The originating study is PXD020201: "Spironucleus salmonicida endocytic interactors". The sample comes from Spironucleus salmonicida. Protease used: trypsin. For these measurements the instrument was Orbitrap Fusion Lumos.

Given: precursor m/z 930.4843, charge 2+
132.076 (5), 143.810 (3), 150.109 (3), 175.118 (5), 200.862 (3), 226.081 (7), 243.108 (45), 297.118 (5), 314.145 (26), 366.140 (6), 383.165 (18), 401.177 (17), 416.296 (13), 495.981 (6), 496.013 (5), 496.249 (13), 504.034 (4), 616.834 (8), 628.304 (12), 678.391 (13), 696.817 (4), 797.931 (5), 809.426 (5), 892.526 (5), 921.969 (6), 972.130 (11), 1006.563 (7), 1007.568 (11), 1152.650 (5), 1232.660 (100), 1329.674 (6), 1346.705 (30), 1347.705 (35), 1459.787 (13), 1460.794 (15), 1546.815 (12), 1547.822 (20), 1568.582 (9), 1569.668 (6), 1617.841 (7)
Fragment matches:
* 175.12 = y1
* 416.30 = y3
* 678.39 = y5
* 892.53 = y7
* 1006.56 = y8
* 1232.66 = y10
* 616.83 = y10++
* 1346.71 = y11
* 1459.79 = y12
* 1546.82 = y13
* 1617.84 = y14
* 809.43 = y14++
* 243.11 = b2
* 314.15 = b3
* 401.18 = b4
* 628.30 = b6
* 1329.67 = y11-NH3
* 226.08 = b2-NH3
* 297.12 = b3-NH3
* 383.17 = b4-H2O
* 496.25 = b5-H2O
* 921.97 = prec-NH3++
* 1347.71 = y11 isotope
* 1460.79 = y12 isotope
* 1547.82 = y13 isotope
Assignment: NQASLNPENTIFDIKR (99%)
Modified residues: none | Chemical formula: C80H130N24O27 | Monoisotopic mass: 1858.9537 Da | Precursor error: +0.2 ppm | Share of listed intensity explained: 84% | Backbone bonds with an ion: 10 of 15 | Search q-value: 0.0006 | Order not fixed by the main ion series: N1-Q2, P7-E8, T10-I11, F12-D13, I14-K15